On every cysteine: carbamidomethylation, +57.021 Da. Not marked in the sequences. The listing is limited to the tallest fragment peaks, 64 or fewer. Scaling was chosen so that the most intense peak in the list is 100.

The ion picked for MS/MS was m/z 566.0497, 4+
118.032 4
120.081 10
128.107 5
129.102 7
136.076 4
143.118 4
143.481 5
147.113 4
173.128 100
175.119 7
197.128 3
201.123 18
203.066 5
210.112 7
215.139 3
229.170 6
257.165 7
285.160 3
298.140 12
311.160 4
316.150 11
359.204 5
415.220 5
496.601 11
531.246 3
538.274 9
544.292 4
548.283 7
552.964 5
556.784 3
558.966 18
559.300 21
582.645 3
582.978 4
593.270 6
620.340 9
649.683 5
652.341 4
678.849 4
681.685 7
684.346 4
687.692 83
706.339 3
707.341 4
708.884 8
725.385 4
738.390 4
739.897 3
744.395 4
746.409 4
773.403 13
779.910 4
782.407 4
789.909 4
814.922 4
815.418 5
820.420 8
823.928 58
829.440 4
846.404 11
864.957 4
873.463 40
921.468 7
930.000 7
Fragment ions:
* 173.128 = a2
* 687.692 = y17+++
* 823.928 = y13++
* 873.463 = y14++
* 201.123 = b2
* 773.403 = y12++
* 298.140 = b3-H2O
* 316.150 = b3
* 620.340 = y15+++
* 708.884 = y11++
* 129.102 = y1-H2O
* 548.283 = y4
* 930.000 = y15++
* 203.066 = int N(+0.98)S
* 415.220 = int N(+0.98)SIV
* 815.418 = y13-NH3++
* 864.957 = y14-NH3++
* 652.341 = y10++
* 814.922 = y13-H2O++
* 725.385 = y18+++
* 544.292 = y18++++
* 582.978 = y14+++ isotope
* 147.113 = y1
* 582.645 = y14+++
Interpretation: SLN(+0.98)SIVTELENKRIDWQSK
Assignment confidence: 99%
Next best: none in contention
PTMs: deamidation on N3; Elemental formula: C98H161N27O34; Backbone bonds with an ion: 11 of 18; Protein match: Chromosome condensation protein dpy-27 (dpy-27, P48996); Organism: Caenorhabditis elegans; Measured neutral mass: 2260.170 Da; Order not fixed by the main ion series: E10-D15, W16-S18

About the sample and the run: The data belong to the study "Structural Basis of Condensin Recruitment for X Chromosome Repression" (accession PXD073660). The biological material was derived from Caenorhabditis elegans. Sample conditions: treatment: BS3 cross-linking; dose: 0.5 mM BS3; extract: in-gel trypsin digest of cross-linked bands. The digestion used trypsin. MS/MS acquired on Orbitrap Ascend.